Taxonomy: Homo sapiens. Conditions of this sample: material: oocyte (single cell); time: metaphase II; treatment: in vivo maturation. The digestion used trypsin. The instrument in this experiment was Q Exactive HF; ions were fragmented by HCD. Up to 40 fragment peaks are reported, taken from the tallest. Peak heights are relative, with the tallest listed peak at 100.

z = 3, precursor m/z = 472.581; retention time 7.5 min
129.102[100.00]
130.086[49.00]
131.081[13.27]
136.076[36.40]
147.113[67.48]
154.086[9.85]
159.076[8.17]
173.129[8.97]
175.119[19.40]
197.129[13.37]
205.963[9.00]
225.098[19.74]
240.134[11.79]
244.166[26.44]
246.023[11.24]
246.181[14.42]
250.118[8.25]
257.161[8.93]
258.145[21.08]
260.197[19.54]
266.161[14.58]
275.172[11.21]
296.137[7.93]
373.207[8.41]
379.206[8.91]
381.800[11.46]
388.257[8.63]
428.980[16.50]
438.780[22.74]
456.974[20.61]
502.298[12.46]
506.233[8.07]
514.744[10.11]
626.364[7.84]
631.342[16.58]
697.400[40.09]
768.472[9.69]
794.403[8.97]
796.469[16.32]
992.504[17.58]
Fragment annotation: 147.113 = y(1) | 275.172 = y(2) | 388.257 = y(3) | 502.298 = y(4) | 631.342 = y(5) | 794.403 = y(6) | 992.504 = y(8) | 159.076 = b(2) | 296.137 = b(3) | 514.744 = b(9)++ | 129.102 = y(1)-H2O | 130.086 = y(1)-NH3 | 257.161 = y(2)-H2O | 258.145 = y(2)-NH3 | 506.233 = b(9)-NH3++ | 131.081 = a(2) | 136.076 = imm. Y
Peptide: ASHKPTYENLQK
Posterior probability: 0.99
PTMs: none | Calculated monoisotopic mass: 1414.7205 Da | Share of listed intensity explained: 54% | Bond coverage: 9 of 11 | Observed mass: 1414.721 Da | Residues the ladder does not order: A1-S2, P5-T6